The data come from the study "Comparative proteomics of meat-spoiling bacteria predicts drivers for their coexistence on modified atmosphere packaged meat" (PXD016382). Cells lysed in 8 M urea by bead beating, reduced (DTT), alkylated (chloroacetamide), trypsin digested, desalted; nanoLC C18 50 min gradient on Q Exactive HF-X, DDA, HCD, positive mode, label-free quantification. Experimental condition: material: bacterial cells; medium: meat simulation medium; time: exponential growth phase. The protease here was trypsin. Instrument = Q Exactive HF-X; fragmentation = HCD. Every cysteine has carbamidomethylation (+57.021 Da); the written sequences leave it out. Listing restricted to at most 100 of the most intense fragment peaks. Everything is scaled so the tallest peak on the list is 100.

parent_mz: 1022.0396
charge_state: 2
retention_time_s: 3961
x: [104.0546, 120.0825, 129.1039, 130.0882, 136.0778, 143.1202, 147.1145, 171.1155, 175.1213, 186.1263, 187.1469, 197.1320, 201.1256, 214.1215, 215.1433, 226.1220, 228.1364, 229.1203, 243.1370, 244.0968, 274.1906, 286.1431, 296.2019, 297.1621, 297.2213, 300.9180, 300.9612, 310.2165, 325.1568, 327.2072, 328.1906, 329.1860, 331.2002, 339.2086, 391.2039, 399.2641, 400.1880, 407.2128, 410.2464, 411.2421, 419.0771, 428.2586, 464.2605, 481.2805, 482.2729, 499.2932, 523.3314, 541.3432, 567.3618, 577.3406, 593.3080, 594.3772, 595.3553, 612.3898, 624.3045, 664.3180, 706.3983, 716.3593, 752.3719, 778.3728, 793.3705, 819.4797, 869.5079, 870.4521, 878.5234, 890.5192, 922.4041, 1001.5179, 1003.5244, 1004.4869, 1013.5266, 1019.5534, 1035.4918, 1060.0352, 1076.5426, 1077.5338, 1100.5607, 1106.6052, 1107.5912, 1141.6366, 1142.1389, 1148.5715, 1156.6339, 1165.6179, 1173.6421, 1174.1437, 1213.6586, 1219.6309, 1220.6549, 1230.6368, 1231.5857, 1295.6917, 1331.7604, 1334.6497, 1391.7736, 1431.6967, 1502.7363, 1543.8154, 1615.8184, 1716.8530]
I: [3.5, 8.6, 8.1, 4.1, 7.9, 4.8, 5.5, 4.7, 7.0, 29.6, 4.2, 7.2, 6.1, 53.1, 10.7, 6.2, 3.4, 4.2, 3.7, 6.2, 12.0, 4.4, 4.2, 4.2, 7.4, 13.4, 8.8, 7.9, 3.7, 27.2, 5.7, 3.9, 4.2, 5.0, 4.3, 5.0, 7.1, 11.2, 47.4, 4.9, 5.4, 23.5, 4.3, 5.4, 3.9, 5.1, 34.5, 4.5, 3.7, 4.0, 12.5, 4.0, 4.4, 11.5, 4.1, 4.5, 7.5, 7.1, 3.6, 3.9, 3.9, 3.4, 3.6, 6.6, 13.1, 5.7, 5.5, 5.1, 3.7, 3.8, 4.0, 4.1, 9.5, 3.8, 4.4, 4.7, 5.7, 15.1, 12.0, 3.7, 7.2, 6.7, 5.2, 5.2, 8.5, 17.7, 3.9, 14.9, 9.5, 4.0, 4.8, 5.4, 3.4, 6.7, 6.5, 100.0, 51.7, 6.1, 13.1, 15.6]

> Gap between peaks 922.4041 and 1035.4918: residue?
The step is 113.0877; leucine or isoleucine (L/I) has residue mass 113.0841 and matches it.

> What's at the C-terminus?
The residue is arginine (R).

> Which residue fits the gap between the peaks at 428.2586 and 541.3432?
The observed gap, 113.0846, agrees with the residue mass of leucine or isoleucine (L/I), 113.0841.

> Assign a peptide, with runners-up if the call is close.
NVITIAPDALLEEAADTMR
Match probability: 99%

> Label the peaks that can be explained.
y13 = 1431.6967, b2 = 214.1215, y14 = 1502.7363, b4-H2O = 410.2464, b5-H2O = 523.3314, a2 = 186.1263, b3 = 327.2072, b4 = 428.2586, y15 = 1615.8184, y3 = 407.2128, internal IT = 215.1433, y9 = 1035.4918, internal IT-H2O = 197.1320, y13(2+) = 716.3593, y1 = 175.1213, y12 = 1334.6497, y10 = 1148.5715, y8 = 922.4041, internal ITIA = 399.2641, b5 = 541.3432, y6 = 664.3180, b6-NH3 = 595.3553, internal IT-CO = 187.1469, precursor-NH3(2+) = 1013.5266, internal LE = 243.1370, Imm-M = 104.0546

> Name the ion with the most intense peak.
That's y13 at m/z 1431.6967, in other words the last 13 residues (PDALLEEAADTMR), charge 1+.

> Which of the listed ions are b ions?
b2, b3, b4 and b5.

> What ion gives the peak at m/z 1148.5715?
The peak at m/z 1148.5715 is the ion y10, which here means the last 10 residues (LLEEAADTMR), charge 1+.

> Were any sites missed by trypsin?
None.